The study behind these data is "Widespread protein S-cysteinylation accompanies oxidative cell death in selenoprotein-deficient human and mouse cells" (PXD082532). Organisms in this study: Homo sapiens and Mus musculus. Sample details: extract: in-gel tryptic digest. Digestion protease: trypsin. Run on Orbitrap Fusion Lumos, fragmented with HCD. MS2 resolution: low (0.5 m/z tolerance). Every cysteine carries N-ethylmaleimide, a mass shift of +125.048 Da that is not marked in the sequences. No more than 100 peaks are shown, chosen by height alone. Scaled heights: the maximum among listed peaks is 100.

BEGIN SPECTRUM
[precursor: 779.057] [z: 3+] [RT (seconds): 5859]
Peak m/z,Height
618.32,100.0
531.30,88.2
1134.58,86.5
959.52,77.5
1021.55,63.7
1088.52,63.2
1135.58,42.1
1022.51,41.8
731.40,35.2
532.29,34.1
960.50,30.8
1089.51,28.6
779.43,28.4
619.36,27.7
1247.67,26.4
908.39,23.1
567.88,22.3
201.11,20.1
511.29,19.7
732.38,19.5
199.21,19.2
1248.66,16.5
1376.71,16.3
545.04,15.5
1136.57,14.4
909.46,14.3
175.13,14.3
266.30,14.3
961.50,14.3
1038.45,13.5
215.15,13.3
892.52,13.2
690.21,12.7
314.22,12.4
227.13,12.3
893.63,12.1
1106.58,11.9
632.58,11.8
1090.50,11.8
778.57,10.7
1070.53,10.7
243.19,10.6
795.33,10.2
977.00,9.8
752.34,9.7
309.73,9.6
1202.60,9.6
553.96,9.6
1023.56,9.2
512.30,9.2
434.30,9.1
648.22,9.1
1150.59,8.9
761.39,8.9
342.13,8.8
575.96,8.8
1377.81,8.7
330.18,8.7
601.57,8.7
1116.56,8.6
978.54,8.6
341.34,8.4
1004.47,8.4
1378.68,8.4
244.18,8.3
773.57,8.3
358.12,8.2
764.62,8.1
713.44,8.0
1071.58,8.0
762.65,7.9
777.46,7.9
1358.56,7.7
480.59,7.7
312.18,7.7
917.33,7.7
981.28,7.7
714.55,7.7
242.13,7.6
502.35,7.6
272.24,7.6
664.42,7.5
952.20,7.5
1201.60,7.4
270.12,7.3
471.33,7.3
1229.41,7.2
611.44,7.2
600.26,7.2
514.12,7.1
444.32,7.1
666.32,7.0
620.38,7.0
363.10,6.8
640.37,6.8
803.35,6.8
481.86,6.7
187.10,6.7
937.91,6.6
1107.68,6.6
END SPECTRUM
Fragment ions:
175.13 → y1 +R
363.10 → y3 +TS
434.30 → y4 +A
531.30 → y5 +P
618.32 → y6 +S
309.73 → y6²⁺
731.40 → y7 +L
959.52 → y8 +C
1088.52 → y9 +E
1201.60 → y10 +L
601.57 → y10²⁺
908.39 → y15²⁺
977.00 → y16²⁺ +H
227.13 → b2 +II
892.52 → b8
1021.55 → b9 +E
511.29 → b9²⁺
1134.58 → b10 +L
567.88 → b10²⁺
1247.67 → b11 +L
1376.71 → b12 +E
803.35 → b13²⁺ +C
600.26 → y6-H2O
1070.53 → y9-H2O
502.35 → b5-H2O
1004.47 → b9-NH3
1116.56 → b10-H2O
199.21 → a2
713.44 → y7-H2O or y12-H2O²⁺
532.29 → y5 isotope
619.36 → y6 isotope
732.38 → y7 isotope
960.50 → y8 isotope
1022.51 → b9 isotope
1089.51 → y9 isotope
1135.58 → b10 isotope
1248.66 → b11 isotope
1377.81 → b12 isotope
Hits:
1. IIGVHQEDELLECLSPATSR (99%)
PTMs: only the fixed ones
Molecular formula: C100H163N27O35S
Calculated monoisotopic mass: 2334.1526 Da
Share of listed intensity explained: 63%
Precursor neutral mass: 2334.149 Da